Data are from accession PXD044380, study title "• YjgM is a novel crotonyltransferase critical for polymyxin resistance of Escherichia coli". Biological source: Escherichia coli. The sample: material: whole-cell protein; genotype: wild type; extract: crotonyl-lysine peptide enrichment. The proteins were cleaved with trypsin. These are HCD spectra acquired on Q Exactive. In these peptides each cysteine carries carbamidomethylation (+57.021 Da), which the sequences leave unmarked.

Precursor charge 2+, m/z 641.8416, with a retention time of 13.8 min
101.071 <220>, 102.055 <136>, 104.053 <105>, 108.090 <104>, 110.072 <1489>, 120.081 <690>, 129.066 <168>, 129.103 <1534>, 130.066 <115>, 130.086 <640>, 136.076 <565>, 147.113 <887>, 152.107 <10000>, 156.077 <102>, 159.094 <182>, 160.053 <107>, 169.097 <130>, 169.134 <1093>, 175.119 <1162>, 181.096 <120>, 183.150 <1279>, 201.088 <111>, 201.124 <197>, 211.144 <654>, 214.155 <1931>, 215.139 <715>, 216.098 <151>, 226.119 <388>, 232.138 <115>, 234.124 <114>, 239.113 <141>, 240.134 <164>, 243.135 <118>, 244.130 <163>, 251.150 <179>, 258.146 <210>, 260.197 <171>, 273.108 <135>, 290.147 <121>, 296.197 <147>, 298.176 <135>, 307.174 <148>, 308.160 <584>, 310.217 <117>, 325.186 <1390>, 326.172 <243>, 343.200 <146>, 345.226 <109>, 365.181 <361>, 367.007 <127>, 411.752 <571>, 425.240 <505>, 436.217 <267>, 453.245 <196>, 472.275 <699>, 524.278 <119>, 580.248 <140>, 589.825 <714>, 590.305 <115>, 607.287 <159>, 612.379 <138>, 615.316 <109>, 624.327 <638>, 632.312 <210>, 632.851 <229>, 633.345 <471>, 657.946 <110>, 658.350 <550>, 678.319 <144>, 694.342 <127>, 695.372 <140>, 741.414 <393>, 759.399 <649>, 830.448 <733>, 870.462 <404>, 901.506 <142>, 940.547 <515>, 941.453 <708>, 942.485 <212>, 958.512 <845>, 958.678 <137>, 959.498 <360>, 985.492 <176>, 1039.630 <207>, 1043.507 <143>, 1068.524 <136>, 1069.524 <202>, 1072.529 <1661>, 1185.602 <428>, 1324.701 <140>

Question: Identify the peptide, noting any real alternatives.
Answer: PINQESAATK[Crotonyl]R
Confidence: 90%

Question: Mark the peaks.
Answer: y1 at 175.119, y7 at 830.448, y8 at 958.512, y9 at 1072.529, y10 at 1185.602, b2 at 211.144, b3 at 325.186, b4 at 453.245, y8-NH3 at 941.453, b3-H2O at 307.174, b3-NH3 at 308.160, b4-NH3 at 436.217, a2 at 183.150, internal AAT-H2O at 226.119, internal AAT at 244.130, imm. Q at 101.071, imm. E at 102.055

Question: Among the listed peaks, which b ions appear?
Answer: b2, b3 and b4.

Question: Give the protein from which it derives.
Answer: Periplasmic murein peptide-binding protein MppA (mppA, P77348), residues 246 to 256.

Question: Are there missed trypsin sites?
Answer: None present.